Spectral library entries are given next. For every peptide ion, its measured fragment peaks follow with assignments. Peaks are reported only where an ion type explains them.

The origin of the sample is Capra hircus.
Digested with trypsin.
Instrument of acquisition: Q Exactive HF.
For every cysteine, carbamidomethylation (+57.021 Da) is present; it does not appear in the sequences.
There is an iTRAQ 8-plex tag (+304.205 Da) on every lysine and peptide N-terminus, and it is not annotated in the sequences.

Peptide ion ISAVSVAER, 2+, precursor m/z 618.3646
(112.087,102)[imm. R-NH3] (158.093,157)[y1-NH3] (175.119,840)[y1] (187.108,75)[internal VS] (201.088,78)[internal AE]
(258.145,127)[internal SAV] (287.135,111)[y2-NH3] (345.176,107)[internal SAVS] (358.173,186)[y3-NH3] (375.201,95)[y3]
(390.298,138)[a1] (418.293,340)[b1] (457.243,56)[y4-NH3] (474.271,104)[y4] (487.315,84)[b2-H2O]
(505.326,88)[b2] (544.275,56)[y5-NH3] (558.354,56)[b3-H2O] (561.301,301)[y5] (576.362,176)[b3]
(660.367,146)[y6] (675.436,100)[b4] (731.405,219)[y7] (744.454,149)[b5-H2O] (762.464,121)[b5]
(800.426,69)[y8-H2O] (818.437,1000)[y8]
Chance of being right: 99%

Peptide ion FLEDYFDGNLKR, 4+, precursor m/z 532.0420
(102.055,282)[imm. E] (112.087,34)[imm. R-NH3] (136.076,979)[imm. Y] (172.072,32)[internal GN] (175.119,204)[y1]
(215.139,77)[internal LE-CO] (227.067,61)[internal ED-H2O] (243.135,56)[internal LE] (245.076,83)[internal ED] (251.103,231)[internal DY-CO]
(263.103,34)[internal FD] (279.099,44)[internal DY] (358.160,49)[internal LED] (417.778,31)[y4^2+] (424.282,221)[a1]
(446.286,535)[y5^2+] (452.278,1000)[b1] (495.288,31)[y6-NH3^2+] (503.800,319)[y6^2+] (537.365,58)[a2]
(565.362,228)[b2] (577.334,372)[y7^2+] (658.868,147)[y8^2+] (694.402,67)[b3] (716.382,75)[y9^2+]
(780.898,39)[y10^2+] (809.432,241)[b4] (891.562,58)[y5] (989.557,52)[y6-NH3] (1006.593,70)[y6]
(1153.651,46)[y7]
Chance of being right: 99%

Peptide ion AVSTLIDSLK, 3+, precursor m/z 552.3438
(201.124,204)[internal SL] (305.213,224)[intact tag] (376.247,703)[b1] (451.317,1000)[y1] (475.316,343)[b2]
(562.351,187)[b3] (564.400,232)[y2] (645.389,478)[b4-H2O] (663.396,555)[b4] (776.479,230)[b5]
Chance of being right: 99%